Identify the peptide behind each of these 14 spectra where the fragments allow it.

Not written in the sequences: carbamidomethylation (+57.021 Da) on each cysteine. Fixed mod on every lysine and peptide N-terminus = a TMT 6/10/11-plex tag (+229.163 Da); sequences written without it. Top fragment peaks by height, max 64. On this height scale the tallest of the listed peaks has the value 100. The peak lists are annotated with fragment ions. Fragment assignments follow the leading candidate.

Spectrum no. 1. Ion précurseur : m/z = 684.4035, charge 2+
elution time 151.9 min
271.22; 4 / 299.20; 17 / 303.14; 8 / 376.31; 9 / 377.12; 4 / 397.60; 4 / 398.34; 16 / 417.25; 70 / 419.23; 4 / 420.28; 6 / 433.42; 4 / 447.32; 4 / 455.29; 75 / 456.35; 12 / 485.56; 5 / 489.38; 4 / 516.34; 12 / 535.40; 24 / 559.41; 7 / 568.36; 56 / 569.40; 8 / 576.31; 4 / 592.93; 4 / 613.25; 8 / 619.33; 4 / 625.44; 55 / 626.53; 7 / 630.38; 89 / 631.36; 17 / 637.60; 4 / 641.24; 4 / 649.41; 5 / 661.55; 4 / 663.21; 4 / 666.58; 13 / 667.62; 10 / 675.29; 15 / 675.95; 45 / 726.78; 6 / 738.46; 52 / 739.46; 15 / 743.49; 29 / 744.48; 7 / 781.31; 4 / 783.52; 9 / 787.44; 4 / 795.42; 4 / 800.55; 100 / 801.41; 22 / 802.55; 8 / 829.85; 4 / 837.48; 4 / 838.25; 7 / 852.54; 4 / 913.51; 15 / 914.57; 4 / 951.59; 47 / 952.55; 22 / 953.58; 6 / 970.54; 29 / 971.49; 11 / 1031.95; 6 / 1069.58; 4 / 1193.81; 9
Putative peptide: no peptide assigned

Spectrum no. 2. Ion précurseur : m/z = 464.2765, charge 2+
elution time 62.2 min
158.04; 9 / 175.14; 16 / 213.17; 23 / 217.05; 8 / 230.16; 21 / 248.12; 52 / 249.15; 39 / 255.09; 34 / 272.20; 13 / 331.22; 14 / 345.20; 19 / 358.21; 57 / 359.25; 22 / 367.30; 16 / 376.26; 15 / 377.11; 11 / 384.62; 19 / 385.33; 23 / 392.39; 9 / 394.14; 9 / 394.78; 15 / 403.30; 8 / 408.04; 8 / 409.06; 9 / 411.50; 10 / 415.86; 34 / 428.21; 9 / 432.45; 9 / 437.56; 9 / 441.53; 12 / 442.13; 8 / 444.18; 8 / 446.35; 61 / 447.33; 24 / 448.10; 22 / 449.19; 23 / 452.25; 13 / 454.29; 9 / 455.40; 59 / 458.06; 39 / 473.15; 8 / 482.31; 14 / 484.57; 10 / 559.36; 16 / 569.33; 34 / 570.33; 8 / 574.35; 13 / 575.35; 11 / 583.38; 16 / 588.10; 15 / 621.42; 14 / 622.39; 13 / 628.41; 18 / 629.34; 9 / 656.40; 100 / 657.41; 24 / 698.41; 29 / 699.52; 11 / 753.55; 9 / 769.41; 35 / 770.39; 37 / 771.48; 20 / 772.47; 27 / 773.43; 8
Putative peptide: unassigned

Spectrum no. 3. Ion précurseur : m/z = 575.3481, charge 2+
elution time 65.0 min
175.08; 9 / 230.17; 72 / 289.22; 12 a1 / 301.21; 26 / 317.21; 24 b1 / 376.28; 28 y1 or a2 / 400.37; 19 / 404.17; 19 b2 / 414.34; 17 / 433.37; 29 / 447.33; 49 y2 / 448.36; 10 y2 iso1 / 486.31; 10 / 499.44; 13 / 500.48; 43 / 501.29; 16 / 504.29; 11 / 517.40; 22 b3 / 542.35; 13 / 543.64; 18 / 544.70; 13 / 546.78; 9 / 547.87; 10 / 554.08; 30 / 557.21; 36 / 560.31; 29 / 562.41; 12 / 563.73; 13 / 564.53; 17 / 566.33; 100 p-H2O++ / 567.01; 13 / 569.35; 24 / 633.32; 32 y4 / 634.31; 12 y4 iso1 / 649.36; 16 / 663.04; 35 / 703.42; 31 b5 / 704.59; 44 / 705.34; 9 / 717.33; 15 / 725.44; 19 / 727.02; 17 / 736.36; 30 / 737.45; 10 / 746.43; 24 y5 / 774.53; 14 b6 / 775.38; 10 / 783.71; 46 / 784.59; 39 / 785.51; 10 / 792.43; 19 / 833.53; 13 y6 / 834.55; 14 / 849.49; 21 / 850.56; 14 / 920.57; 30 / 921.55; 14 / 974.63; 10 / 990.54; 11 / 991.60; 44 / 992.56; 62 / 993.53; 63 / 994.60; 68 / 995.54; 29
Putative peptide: SSLGEAK [0.60] / ALSSEGK [0.15]

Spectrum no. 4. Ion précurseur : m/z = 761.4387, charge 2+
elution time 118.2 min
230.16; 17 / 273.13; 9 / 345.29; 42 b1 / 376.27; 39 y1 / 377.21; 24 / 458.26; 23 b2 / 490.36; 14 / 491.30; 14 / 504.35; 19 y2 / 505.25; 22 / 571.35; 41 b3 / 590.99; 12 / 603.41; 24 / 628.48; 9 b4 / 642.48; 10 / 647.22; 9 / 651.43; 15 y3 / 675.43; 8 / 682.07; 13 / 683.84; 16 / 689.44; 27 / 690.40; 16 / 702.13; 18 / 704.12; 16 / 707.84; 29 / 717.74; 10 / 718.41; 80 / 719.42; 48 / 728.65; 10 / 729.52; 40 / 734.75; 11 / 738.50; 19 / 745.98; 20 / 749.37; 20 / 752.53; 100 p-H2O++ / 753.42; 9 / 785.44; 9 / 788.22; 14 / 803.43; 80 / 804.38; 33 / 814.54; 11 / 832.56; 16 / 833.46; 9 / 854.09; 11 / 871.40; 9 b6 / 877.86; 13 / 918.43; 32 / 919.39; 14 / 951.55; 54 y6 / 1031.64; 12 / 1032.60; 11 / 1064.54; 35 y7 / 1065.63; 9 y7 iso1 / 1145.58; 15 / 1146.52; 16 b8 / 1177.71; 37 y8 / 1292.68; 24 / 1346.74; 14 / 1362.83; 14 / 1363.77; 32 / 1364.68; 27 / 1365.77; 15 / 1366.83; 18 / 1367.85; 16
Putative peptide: DLLGENFQK [0.70] / DILMTQSQK [0.15]

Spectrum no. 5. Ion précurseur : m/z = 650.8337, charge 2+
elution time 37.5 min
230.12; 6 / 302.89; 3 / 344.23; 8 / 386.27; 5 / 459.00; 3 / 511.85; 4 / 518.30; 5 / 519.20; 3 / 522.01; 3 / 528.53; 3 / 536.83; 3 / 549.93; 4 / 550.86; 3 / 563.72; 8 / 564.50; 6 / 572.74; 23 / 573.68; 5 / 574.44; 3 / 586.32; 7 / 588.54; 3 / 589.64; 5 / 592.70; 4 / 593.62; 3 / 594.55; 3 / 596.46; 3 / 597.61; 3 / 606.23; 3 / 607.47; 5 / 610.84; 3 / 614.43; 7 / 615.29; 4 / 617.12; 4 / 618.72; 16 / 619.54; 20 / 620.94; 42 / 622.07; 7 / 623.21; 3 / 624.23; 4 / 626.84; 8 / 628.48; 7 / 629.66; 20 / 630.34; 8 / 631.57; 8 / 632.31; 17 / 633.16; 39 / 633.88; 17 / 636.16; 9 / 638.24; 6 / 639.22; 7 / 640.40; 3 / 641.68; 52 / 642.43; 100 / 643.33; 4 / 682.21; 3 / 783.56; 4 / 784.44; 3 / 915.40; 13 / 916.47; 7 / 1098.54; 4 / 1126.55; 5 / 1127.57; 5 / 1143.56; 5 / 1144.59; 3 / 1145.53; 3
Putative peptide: unassigned

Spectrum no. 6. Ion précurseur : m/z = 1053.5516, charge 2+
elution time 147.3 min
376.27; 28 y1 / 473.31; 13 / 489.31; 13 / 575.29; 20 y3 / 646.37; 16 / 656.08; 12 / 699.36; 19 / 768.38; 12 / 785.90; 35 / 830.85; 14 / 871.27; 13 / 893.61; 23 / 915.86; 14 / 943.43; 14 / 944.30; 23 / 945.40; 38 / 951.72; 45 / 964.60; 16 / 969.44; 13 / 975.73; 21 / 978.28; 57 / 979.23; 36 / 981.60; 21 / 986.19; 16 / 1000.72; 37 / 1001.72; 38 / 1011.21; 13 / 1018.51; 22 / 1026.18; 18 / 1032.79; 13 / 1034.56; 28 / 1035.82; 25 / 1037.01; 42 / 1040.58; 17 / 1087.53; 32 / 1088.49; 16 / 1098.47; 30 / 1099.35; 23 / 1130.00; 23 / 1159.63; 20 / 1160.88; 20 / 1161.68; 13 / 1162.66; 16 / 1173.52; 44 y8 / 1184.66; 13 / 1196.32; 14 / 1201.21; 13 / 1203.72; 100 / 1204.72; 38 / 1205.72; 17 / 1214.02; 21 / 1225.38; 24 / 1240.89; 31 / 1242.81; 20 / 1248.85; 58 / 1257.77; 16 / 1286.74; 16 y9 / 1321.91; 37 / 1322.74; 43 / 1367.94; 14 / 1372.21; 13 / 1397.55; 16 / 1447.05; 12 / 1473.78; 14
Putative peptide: CRNCINLQNEAQK [0.15] / IDSDLGDAWAFFYK [0.15]

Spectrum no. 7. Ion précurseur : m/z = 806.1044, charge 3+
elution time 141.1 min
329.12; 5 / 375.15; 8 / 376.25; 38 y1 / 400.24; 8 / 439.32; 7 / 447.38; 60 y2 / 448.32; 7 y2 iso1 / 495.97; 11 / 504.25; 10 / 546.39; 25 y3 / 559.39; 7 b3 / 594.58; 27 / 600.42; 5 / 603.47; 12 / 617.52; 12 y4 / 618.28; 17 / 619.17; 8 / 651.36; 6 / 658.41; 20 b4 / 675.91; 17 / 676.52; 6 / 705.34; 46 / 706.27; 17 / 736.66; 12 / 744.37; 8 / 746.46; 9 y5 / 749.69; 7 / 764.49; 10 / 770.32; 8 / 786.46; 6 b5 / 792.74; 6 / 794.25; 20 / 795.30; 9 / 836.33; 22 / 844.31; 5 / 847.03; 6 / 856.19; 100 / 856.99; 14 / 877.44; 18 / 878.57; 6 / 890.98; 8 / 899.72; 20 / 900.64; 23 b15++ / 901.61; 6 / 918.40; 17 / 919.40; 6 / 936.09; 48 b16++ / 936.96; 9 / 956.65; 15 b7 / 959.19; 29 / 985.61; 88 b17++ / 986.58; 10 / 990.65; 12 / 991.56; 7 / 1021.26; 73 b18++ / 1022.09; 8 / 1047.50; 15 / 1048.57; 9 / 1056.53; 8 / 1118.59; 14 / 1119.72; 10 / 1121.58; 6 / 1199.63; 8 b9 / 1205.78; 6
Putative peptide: DTLVQGLNEAGDDLEAVAK [0.99]

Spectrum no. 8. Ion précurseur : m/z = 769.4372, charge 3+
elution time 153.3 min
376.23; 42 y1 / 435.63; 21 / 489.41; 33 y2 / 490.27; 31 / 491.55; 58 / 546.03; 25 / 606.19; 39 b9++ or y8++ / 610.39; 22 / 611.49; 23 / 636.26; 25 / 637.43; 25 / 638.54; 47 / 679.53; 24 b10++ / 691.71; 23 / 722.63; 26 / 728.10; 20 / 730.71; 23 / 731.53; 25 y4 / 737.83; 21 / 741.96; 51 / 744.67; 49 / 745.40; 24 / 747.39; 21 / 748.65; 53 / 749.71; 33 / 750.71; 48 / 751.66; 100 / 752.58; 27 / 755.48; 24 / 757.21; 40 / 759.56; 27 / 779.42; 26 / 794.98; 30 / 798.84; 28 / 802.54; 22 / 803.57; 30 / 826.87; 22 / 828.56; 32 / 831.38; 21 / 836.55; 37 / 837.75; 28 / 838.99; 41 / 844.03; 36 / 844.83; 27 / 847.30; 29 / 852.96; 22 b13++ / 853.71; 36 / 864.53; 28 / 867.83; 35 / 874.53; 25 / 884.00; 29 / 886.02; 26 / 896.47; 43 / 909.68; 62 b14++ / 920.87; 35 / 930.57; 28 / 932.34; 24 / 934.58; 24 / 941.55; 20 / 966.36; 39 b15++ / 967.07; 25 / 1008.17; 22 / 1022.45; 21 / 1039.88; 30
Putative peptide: NAFGLHLIDFMSEILK [0.55]

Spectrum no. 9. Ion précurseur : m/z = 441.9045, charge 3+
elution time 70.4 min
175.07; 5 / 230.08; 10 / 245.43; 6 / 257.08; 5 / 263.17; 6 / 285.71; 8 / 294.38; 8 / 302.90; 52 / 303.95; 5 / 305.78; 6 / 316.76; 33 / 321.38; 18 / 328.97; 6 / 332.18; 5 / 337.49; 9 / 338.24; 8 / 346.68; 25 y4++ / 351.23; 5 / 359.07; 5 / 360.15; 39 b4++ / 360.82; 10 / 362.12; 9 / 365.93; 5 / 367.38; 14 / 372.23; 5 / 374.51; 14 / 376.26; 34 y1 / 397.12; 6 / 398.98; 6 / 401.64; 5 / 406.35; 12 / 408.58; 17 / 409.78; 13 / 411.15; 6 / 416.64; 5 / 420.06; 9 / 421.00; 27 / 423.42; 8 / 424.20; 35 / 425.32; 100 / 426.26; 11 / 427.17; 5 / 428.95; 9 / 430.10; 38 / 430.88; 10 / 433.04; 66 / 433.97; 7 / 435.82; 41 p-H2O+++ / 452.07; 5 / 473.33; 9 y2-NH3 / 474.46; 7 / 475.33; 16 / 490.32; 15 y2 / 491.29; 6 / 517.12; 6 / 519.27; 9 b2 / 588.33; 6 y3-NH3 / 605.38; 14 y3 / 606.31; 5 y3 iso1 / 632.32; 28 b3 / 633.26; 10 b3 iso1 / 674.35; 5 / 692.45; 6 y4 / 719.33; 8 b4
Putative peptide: ECISDNK [0.85]

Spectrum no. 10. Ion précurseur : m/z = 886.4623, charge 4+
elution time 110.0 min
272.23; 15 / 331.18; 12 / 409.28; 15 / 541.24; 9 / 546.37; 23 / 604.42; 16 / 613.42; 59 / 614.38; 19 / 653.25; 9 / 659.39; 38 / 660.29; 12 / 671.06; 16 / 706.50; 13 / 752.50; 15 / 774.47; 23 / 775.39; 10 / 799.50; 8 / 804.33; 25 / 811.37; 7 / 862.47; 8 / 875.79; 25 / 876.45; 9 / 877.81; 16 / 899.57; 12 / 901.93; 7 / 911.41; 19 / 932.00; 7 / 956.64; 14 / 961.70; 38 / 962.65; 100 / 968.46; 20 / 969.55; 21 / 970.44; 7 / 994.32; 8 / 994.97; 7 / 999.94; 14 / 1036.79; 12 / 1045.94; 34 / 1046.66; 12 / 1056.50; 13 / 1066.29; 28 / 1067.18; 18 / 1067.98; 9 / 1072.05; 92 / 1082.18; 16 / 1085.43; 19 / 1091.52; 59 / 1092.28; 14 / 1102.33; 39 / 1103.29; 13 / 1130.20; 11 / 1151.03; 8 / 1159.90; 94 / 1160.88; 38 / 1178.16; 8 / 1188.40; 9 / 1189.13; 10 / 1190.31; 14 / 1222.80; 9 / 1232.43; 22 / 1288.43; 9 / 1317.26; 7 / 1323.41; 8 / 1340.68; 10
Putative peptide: no peptide assigned

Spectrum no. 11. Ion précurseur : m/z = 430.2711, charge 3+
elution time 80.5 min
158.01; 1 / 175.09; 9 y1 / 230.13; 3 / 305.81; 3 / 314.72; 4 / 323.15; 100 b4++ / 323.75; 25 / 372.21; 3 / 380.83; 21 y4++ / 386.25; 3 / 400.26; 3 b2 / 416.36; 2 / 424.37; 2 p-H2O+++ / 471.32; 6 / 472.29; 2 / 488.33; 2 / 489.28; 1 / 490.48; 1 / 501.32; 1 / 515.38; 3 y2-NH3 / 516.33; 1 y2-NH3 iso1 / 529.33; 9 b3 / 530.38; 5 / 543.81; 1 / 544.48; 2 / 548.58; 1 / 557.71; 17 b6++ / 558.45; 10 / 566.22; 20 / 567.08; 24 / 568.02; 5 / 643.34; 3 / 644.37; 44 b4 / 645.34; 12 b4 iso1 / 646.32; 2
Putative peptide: GLEDLKR [0.85]

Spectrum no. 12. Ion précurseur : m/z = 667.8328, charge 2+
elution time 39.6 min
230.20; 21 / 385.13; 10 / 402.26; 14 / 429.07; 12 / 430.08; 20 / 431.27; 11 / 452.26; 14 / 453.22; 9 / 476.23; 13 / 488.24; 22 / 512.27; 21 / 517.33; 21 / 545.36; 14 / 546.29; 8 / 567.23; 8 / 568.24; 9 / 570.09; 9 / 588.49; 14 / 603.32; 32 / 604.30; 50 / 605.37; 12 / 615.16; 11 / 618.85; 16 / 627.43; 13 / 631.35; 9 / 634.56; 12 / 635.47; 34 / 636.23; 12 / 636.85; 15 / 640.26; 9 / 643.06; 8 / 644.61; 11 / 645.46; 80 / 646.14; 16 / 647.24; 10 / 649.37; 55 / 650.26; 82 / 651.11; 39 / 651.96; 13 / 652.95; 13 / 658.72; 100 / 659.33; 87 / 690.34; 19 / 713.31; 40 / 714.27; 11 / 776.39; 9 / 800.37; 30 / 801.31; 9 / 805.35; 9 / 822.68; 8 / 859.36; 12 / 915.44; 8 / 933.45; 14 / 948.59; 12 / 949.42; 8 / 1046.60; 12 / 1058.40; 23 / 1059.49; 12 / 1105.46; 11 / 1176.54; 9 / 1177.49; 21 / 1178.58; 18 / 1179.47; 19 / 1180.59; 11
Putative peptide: not identified

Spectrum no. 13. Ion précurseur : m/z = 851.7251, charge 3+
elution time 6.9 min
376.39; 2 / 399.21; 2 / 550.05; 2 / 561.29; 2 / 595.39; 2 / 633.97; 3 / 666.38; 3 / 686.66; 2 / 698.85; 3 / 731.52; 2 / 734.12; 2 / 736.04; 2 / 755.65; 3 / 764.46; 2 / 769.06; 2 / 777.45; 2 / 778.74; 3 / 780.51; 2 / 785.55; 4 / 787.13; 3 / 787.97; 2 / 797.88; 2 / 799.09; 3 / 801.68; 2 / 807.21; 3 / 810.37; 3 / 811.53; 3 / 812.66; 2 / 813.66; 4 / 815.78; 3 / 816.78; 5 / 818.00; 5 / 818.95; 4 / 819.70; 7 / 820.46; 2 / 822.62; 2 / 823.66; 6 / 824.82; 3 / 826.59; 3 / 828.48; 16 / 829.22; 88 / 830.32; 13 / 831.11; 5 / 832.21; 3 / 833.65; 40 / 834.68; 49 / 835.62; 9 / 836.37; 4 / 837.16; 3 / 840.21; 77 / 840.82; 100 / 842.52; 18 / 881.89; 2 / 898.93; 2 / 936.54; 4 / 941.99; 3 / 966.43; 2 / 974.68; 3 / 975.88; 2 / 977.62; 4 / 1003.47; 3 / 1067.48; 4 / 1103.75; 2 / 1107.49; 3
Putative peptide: unassigned

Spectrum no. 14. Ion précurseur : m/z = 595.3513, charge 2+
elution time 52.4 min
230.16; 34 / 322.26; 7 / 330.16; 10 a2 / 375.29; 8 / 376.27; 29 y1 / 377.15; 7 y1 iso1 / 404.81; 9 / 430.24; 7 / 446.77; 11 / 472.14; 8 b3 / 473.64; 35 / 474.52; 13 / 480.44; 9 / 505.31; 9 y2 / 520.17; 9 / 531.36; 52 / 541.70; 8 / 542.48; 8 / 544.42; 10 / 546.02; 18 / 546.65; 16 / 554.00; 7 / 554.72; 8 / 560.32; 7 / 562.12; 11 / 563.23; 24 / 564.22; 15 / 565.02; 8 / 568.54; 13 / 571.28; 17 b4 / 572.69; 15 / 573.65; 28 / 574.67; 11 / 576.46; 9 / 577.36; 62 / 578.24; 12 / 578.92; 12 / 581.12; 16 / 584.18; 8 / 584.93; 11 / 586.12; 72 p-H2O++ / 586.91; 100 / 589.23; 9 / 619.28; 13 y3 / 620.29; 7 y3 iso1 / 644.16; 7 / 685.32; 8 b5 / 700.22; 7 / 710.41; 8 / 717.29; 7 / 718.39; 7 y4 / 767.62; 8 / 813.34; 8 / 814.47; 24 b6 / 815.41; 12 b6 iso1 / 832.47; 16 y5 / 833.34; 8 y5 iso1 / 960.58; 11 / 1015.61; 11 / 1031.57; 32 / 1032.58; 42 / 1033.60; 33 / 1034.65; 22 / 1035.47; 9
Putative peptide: GANVNEK [0.75]

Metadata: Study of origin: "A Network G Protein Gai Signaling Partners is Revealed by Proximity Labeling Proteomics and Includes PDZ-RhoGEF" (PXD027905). The material is from Homo sapiens. Cleaved with trypsin. Fragmentation was carried out by CID, with Orbitrap Fusion as the instrument. Fragment masses are of low resolution, good to about 0.5 m/z.